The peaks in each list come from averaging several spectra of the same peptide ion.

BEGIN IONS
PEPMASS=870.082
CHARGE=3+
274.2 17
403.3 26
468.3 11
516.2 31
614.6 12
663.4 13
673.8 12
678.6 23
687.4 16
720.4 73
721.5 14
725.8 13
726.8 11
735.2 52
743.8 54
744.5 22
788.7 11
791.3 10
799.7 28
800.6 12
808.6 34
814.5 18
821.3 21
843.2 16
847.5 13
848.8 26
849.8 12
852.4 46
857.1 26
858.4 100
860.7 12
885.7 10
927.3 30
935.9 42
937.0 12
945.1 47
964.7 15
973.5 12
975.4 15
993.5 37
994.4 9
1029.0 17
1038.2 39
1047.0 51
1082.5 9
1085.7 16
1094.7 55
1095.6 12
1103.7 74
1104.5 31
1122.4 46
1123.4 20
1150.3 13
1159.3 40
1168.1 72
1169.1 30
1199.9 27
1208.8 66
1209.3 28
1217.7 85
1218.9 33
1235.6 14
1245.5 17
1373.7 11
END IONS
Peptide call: NIHAQTTNTTYQIEDGTGM[Oxidation]IEVR
ID confidence: 99%
Other possibilities: n/a
Mods: oxidation on M19
Molecular formula: C108H174N32O41S
Calculated mass: 2607.2235 Da
Explained intensity: 53%
Taxon: Schizosaccharomyces pombe
Matched peaks:
274.2  y2
403.3  y3
516.2  y4
663.4  y5
720.4  y6
821.3  y7
993.5  y9
1122.4  y10
1235.6  y11
814.5  y14^2+
1082.5  b10
1245.5  b11
1373.7  b12
687.4  b12^2+
743.8  b13^2+
808.6  b14^2+
945.1  b17^2+
973.5  b18^2+
1047.0  b19^2+
1103.7  b20^2+
1168.1  b21^2+
1217.7  b22^2+
975.4  y9-H2O
857.1  b15-H2O^2+
935.9  b17-H2O^2+
1094.7  b20-H2O^2+
721.5  y6 iso1
994.4  y9 iso1
1123.4  y10 iso1

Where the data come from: This one is from Schizosaccharomyces pombe. Peptide fragmentation: CID. Expect fragment mass errors of up to 0.5 m/z.